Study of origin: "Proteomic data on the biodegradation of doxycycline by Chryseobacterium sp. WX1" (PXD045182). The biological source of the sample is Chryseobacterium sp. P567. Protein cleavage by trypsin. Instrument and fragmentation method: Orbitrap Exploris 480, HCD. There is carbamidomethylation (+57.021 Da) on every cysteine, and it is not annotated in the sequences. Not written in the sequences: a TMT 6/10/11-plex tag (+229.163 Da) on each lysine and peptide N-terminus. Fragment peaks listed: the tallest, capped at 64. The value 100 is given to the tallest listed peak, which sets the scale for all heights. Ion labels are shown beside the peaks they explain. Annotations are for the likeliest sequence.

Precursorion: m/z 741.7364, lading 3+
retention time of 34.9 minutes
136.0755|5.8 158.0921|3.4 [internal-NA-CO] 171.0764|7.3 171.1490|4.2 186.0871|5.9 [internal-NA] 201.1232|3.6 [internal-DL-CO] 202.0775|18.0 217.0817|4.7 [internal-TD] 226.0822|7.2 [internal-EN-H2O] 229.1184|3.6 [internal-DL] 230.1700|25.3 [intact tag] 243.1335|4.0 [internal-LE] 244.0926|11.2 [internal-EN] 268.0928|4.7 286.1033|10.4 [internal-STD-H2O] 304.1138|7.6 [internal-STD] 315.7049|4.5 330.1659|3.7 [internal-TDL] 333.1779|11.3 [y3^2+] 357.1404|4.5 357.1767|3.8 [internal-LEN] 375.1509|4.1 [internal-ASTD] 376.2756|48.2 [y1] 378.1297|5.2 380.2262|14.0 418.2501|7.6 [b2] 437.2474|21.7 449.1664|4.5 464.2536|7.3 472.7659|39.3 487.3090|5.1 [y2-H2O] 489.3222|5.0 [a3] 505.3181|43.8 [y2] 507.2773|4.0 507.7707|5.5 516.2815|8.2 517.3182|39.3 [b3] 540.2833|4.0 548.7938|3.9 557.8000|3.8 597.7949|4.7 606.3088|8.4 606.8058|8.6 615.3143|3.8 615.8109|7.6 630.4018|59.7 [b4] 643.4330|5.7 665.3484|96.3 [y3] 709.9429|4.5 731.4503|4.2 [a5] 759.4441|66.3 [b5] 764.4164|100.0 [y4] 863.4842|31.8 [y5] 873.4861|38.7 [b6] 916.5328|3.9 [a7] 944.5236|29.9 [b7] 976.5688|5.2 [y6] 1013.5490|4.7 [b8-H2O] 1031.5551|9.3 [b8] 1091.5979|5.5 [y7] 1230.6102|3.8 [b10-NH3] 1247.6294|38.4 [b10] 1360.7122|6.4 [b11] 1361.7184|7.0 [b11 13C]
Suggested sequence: TSVLENASTDLVVCEK
Match confidence: secure
PTMs: only the fixed ones
Calculated mass: 2222.1870 Da
Precursor error: +0.2 ppm
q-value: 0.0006
Source protein: OmpA family protein (EU348_05915, A0A411DK75)
Location: 296-311